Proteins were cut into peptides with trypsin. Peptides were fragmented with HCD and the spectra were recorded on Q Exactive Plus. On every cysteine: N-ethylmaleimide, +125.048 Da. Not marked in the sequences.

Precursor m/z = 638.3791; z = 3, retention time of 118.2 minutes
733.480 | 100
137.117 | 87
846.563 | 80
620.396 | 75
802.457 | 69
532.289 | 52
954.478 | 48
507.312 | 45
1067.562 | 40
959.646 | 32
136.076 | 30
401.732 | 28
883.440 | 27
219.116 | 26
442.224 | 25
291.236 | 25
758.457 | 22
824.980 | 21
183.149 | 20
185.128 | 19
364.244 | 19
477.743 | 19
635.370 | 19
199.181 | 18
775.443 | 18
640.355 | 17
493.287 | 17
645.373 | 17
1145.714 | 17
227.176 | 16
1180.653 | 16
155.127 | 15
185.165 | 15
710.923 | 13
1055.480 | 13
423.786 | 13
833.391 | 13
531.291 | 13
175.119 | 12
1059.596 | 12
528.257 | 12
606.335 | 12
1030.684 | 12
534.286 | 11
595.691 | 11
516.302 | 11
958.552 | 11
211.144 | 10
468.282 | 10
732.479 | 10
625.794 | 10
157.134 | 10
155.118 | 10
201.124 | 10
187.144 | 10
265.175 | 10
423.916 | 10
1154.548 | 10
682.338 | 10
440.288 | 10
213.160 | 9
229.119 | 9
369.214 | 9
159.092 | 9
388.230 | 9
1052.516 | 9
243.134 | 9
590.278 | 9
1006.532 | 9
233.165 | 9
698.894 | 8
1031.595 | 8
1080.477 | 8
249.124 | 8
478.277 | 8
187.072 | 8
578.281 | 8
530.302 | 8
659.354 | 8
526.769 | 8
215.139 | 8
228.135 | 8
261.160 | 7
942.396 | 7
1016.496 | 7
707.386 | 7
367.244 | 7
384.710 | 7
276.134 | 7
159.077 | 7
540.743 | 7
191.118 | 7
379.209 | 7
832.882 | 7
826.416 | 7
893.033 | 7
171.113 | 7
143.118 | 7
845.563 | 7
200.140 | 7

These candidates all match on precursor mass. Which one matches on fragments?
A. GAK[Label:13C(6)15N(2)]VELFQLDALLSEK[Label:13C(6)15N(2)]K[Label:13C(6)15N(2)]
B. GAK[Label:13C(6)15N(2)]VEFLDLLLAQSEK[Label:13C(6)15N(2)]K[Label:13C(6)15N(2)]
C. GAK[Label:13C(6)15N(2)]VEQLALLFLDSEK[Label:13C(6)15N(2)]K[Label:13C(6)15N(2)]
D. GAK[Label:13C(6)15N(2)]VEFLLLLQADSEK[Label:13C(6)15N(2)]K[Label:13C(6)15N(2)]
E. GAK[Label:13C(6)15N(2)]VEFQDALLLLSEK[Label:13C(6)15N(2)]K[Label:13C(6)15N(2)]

E; GAK[Label:13C(6)15N(2)]VEFQDALLLLSEK[Label:13C(6)15N(2)]K[Label:13C(6)15N(2)]. b and y ions matched in the spectrum: 14 for A, 12 for B, 10 for C, 11 for D and 27 for E.

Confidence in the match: 0.99
Matched peaks:
y(1)-H2O	137.12
y(1)	155.13
internal AL-CO	157.13
internal DA-CO	159.08
internal AL	185.13
internal DA	187.07
internal LL-CO	199.18
internal LS	201.12
internal LL	227.18
internal VE	229.12
b(3)	265.18
internal FQ	276.13
y(2)	291.24
b(4)	364.24
y(6)++	367.24
b(7)++	384.71
y(7)++	423.79
b(8)++	442.22
b(9)++	477.74
b(5)	493.29
y(4)	507.31
b(10)++	534.29
y(15)+++	595.69
y(5)	620.40
b(6)	640.36
y(12)++	710.92
y(6)	733.48
y(13)++	775.44
y(14)++	824.98
y(7)	846.56
b(8)	883.44
y(15)++	893.03
b(9)	954.48
y(8)	959.65
y(9)	1030.68
b(10)	1067.56
y(10)	1145.71
b(11)	1180.65